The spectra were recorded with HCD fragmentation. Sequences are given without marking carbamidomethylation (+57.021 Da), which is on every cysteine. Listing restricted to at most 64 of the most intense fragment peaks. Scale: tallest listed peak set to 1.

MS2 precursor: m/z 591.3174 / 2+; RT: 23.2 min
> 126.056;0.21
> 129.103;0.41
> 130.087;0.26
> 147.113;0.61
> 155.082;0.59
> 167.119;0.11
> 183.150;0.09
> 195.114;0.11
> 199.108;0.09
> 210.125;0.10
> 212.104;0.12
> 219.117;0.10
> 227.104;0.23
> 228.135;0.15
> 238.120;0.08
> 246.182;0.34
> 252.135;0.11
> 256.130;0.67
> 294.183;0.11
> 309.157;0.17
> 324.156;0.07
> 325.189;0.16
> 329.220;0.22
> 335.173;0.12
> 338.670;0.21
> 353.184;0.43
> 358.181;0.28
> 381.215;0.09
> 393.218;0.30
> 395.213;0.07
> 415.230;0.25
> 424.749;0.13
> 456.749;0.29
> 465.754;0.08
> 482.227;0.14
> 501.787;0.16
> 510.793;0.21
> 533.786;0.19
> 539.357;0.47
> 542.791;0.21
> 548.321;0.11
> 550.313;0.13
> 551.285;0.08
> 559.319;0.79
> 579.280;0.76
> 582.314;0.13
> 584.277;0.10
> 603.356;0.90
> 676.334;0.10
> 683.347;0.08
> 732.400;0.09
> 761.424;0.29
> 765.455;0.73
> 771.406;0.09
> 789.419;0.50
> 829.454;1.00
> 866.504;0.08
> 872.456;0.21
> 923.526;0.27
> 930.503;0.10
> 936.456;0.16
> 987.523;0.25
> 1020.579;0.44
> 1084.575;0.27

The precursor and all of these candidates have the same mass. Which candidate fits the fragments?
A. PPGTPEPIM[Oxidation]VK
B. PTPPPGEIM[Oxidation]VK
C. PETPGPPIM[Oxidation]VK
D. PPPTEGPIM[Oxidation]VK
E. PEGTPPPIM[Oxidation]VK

Answer: A
The b and y ions that match come to 19 for A, 10 for B, 12 for C, 13 for D and 12 for E.

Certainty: very strong
Peak annotations: y1 = 147.11 | y2 = 246.18 | y3 = 393.22 | y5 = 603.36 | y6 = 732.40 | y7 = 829.45 | y7(2+) = 415.23 | y8 = 930.50 | y8(2+) = 465.75 | y9 = 987.52 | y10 = 1084.58 | y10(2+) = 542.79 | b2 = 195.11 | b3 = 252.14 | b4 = 353.18 | b6 = 579.28 | b7 = 676.33 | b8 = 789.42 | b9 = 936.46 | y1-18 = 129.10 | y1-17 = 130.09 | y3-64 = 329.22 | y5-64 = 539.36 | y7-64 = 765.46 | y8-64 = 866.50 | y8-18(2+) = 456.75 | y9-64 = 923.53 | y10-64 = 1020.58 | y10-64(2+) = 510.79 | y10-18(2+) = 533.79 | b4-18 = 335.17 | b8-18 = 771.41 | b9-64 = 872.46 | a2 = 167.12 | a4 = 325.19 | a6 = 551.29 | a8 = 761.42 | precursor-64(2+) = 559.32 | precursor-18(2+) = 582.31 | PG internal = 155.08 | TP internal = 199.11 | PE internal = 227.10 | PGT-18 internal = 238.12 | PGT internal = 256.13 | PEP internal = 324.16 | PIM[Oxidation] internal = 358.18 | PGTPE internal = 482.23 | PEPIM[Oxidation] internal = 584.28 | PEPIM[Oxidation]V internal = 683.35